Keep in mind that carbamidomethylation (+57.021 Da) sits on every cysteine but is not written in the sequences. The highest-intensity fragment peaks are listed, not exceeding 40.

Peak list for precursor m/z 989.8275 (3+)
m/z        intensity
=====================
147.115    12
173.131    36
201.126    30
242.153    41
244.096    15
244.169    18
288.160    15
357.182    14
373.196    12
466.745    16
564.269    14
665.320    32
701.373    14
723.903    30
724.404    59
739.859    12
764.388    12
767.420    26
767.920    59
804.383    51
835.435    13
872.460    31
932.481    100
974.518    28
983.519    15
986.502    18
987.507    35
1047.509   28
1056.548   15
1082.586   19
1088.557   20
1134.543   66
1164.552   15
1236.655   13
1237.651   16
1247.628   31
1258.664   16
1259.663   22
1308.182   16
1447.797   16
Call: LQMVEDRYESLNELLSDPAVTSDTNK
Probability correct: 99%
PTMs: none
Chemical formula: C125H203N33O48S
Monoisotopic mass: 2966.4179 Da
Precursor error: +14.4 ppm
Explained intensity: 54%
Backbone bonds with an ion: 14 of 25
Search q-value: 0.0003
Source protein: Peptide chain release factor 1 (prfA, A0A1D2KDG6)
Residues whose order the peaks leave open: L1-Q2, V4-E9, S10-N12, S22-N25
Assignments: 147.115 = y1, 173.131 = internal SL-28, 201.126 = internal SL, 242.153 = b2, 244.096 = internal NE, 288.160 = internal VTS, 357.182 = internal LNE, 373.196 = b3, 466.745 = y9^2+, 564.269 = y5, 665.320 = y6, 739.859 = b12^2+, 764.388 = y7, 804.383 = b13^2+, 835.435 = y8, 932.481 = y9, 1047.509 = y10, 1134.543 = y11, 1164.552 = b9, 1247.628 = y12

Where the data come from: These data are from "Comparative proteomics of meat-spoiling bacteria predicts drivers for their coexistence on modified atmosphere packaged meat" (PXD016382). The sample: material: bacterial cells; medium: meat simulation medium; time: exponential growth phase. The digestion used trypsin. Fragmentation was carried out by HCD, with Q Exactive HF-X as the instrument.